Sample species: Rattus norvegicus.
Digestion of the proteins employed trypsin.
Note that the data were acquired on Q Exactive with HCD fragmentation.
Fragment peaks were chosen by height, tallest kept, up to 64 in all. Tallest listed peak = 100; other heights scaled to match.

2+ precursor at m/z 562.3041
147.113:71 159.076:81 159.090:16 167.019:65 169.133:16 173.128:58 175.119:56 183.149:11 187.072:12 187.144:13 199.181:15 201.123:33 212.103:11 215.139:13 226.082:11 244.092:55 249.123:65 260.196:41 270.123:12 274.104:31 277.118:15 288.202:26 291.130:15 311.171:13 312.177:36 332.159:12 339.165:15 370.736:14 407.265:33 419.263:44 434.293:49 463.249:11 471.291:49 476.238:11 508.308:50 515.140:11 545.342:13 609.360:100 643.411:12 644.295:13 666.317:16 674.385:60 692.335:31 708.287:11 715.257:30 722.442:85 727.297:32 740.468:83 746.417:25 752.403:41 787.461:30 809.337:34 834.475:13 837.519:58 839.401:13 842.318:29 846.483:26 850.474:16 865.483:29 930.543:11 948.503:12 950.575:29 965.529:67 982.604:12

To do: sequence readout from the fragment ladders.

For the precursor at m/z 562.3041 in charge state 2+, the neutral mass is 1122.594 Da.

Stepping through the y ions from the C-terminus, beginning from water plus a proton (19.018):
y1 147.113: +128.095 = K
y2 260.196: +113.083 = L/I
y3 407.265: +147.069 = F
y4 508.308: +101.043 = T
y5 609.360: +101.052 = T
y6 722.442: +113.082 = L/I
y8 965.529: +243.087 = possibly D + Q, or E + N, or G + W (order not shown)
From: last y ion; to: whole peptide (MH+); difference: 158.07 = possibly A + S, or G + T (order not shown)

b ladder from the N-terminus, baseline proton = 1.007:
b2 159.076: +158.069 = possibly A + S, or G + T (order not shown)
b3 274.104: +115.028 = D

Given the precursor mass, the b ion at 274.104 and the y ion at 722.442 break bonds that are 128.06 apart: Q

Sequence with mass gaps: [158.069 Da]DQLTTFLK. Any L could be I.

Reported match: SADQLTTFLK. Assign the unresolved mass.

SA accounts for the 158.069 gap (calc. 158.069).
Its calculated mass is 1122.592 Da, and the precursor gives 1122.594.

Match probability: 0.99
Explained peaks: 609.36 (y5+); 722.44 (y6+); 159.08 (b2+); 147.11 (y1+); 965.53 (y8+); 508.31 (y4+); 260.20 (y2+); 407.27 (y3+); 274.10 (b3+); 948.50 (y8-NH3+)